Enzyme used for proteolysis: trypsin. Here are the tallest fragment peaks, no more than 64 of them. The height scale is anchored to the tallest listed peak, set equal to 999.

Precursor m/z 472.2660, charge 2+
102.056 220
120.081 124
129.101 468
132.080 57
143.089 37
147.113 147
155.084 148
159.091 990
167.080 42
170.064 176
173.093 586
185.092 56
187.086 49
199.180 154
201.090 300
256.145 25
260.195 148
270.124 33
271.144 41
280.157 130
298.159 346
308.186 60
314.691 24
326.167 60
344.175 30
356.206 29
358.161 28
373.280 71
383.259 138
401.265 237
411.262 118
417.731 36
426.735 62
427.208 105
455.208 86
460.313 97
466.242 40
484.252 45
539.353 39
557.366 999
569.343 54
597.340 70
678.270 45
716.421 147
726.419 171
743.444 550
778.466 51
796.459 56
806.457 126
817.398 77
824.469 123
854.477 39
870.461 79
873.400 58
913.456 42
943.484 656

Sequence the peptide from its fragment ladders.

The precursor is at m/z 472.2660, its charge is 2+, and its neutral mass is 942.517 Da.

Starting from water plus a proton (19.018), the y series reads from the C-terminus:
y1 147.113: +128.095 = K
y2 260.195: +113.082 = L/I
y3 373.280: +113.085 = L/I
y4 460.313: +87.033 = S
y5 557.366: +97.053 = P
y6 743.444: +186.078 = W
Taking the last y ion from MH+ leaves 200.08 = a gap consistent with A + E, or C + P

So far the sequence reads <gap 200.08>WPSLLK, with masses in place of the unread parts. I and L are not distinguished.

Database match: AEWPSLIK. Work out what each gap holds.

200.08 Da is AE, whose residues add up to 200.080.
The peptide's calculated mass is 942.517 Da.

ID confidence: confident
Fragment annotation: 147.113 y1, 260.195 y2, 373.280 y3, 460.313 y4, 557.366 y5, 743.444 y6, 129.101 y1-H2O, 539.353 y5-H2O, 726.419 y6-NH3, 854.477 y7-H2O, 173.093 a2, 167.080 PS-H2O internal, 185.092 PS internal, 411.262 PSLI internal, 484.252 WPSL internal, 102.056 immonium E, 159.091 immonium W